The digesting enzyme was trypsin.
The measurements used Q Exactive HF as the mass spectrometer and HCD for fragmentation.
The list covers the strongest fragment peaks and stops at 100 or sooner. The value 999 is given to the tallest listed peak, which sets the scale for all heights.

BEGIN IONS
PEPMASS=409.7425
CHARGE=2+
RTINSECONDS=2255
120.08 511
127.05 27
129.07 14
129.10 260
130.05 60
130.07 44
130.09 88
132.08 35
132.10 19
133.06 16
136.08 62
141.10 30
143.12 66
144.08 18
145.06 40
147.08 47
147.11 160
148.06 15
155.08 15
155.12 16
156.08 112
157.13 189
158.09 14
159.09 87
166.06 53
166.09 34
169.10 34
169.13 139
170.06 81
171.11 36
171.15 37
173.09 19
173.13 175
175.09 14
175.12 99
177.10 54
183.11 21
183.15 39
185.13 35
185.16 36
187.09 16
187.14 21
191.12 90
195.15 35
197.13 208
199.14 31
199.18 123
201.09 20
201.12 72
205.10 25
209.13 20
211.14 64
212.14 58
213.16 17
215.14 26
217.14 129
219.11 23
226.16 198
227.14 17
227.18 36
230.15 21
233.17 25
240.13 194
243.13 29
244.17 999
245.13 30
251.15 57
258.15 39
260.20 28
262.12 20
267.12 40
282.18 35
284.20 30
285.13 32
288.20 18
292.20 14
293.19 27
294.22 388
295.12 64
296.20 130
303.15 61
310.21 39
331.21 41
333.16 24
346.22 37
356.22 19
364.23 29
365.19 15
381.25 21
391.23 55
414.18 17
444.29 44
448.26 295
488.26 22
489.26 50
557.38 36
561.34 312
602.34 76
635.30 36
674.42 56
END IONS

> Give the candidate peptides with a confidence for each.
GSILGFPK - 99%

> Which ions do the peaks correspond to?
- 120.08: Imm-F
- 127.05: b2-H2O+
- 129.10: y1-H2O+
- 130.09: y1-NH3+
- 145.06: b2+
- 147.11: y1+
- 226.16: y2-H2O+
- 227.14: y2-NH3+
- 230.15: a3+
- 240.13: b3-H2O+
- 244.17: y2+
- 258.15: b3+
- 284.20: int. ILG
- 391.23: y3+
- 448.26: y4+
- 561.34: y5+
- 674.42: y6+

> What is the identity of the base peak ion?
m/z 244.17, ion y2+, the last 2 residues (PK), charge 1+.

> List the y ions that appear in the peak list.
y1, y2, y3, y4, y5 and y6.